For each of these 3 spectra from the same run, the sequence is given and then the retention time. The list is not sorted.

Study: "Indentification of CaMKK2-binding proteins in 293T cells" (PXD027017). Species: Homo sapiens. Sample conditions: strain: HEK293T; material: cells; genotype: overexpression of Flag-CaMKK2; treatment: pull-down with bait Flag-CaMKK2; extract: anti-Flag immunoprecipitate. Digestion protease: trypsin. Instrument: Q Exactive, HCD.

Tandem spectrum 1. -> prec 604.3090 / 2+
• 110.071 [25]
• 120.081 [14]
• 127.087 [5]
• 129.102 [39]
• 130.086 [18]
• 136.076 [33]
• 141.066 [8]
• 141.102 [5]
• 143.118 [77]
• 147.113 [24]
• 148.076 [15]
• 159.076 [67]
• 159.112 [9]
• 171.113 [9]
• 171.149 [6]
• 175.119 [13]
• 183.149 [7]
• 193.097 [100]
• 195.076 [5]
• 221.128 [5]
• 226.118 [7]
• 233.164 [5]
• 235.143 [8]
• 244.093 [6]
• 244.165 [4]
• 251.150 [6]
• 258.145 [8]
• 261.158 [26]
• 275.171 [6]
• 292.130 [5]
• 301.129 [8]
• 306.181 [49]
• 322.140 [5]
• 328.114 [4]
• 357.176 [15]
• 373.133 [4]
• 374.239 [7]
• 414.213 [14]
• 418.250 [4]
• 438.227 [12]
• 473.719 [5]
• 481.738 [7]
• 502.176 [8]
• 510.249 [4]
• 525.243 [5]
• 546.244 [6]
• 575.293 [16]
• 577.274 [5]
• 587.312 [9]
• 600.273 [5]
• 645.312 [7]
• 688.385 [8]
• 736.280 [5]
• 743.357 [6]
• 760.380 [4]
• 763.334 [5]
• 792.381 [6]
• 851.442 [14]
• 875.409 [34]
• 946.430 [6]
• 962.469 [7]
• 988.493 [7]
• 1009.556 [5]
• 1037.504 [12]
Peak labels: 147.113 = y1; 275.171 = y2; 575.293 = y4; 851.442 = y6; 1037.504 = y7; 171.113 = b2; 357.176 = b3; 129.102 = y1-H2O; 130.086 = y1-NH3; 258.145 = y2-NH3; 510.249 = y7-H2O++; 143.118 = a2; 414.213 = internal YLH; 577.274 = internal YLHY; 600.273 = internal E(cam)YLH; 110.071 = immonium H; 136.076 = immonium Y
Top hit: GIE(cam)YLHYQK
P(correct): 85%
Competing matches: (cam)-GIEYLHYQK 5%
Recorded at 23.4 min

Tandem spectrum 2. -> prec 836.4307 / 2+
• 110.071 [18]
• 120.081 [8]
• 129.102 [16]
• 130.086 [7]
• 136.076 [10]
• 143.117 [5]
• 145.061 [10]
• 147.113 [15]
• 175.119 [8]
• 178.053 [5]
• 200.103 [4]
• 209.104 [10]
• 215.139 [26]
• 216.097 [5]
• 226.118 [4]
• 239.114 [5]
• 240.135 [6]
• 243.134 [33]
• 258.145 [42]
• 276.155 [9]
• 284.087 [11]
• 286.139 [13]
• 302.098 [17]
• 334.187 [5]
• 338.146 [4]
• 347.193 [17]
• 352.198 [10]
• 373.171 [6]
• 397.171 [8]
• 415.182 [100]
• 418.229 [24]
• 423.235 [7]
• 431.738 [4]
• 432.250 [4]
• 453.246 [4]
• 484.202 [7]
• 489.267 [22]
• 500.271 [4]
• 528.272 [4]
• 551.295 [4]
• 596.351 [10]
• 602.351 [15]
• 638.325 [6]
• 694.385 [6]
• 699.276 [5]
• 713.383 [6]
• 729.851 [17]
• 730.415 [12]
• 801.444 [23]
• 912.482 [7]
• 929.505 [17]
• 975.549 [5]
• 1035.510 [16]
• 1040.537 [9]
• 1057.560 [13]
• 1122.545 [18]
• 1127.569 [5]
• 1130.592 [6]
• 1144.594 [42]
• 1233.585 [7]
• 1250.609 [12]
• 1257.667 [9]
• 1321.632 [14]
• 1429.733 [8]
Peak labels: 147.113 = y1; 276.155 = y2; 347.193 = y3; 418.229 = y4; 489.267 = y5; 602.351 = y6; 730.415 = y7; 801.444 = y8; 929.505 = y9; 1057.560 = y10; 1144.594 = y11; 1429.733 = y13; 243.134 = b2; 415.182 = b3; 129.102 = y1-H2O; 130.086 = y1-NH3; 258.145 = y2-H2O; 713.383 = y7-NH3; 912.482 = y9-NH3; 1040.537 = y10-NH3; 1127.569 = y11-NH3; 397.171 = b3-H2O; 215.139 = a2; 200.103 = internal QA; 216.097 = internal SQ; 284.087 = internal ED(cam)-H2O; 286.139 = internal D(cam)L; 302.098 = internal ED(cam); 373.171 = internal D(cam)LS
Top hit: IED(cam)LSQQAQLAAAEK
P(correct): 90%
Competing matches: -
Recorded at 32.7 min

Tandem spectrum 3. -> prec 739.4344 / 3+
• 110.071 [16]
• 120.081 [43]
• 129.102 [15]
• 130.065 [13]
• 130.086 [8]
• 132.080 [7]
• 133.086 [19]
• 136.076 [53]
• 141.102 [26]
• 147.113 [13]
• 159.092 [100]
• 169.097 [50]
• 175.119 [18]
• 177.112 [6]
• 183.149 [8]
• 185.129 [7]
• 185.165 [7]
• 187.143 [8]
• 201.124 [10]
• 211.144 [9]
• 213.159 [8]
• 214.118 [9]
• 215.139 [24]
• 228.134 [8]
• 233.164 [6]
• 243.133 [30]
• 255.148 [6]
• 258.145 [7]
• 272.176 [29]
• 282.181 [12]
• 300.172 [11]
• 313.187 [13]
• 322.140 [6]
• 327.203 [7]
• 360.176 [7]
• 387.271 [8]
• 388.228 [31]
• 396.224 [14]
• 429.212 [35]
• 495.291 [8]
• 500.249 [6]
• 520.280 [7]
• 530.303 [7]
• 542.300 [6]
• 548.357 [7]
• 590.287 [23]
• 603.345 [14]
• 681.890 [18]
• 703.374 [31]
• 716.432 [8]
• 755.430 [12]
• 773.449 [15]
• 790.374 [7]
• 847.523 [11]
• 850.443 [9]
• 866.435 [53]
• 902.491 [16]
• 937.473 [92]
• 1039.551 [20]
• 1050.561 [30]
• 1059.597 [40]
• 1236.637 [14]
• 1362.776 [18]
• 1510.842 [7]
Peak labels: 175.119 = y1; 387.271 = y3; 603.345 = y5; 716.432 = y6; 773.449 = y7; 902.491 = y8; 1039.551 = y9; 520.280 = y9++; 1362.776 = y12; 681.890 = y12++; 755.430 = y13++; 169.097 = b2; 282.181 = b3; 396.224 = b4; 495.291 = b5; 141.102 = a2; 313.187 = internal NVV; 327.203 = internal LNV; 110.071 = immonium H; 120.081 = immonium F
Top hit: PALNVVIFPLLHEGLTDVIR
P(correct): 99%
Competing matches: -
Recorded at 62.2 min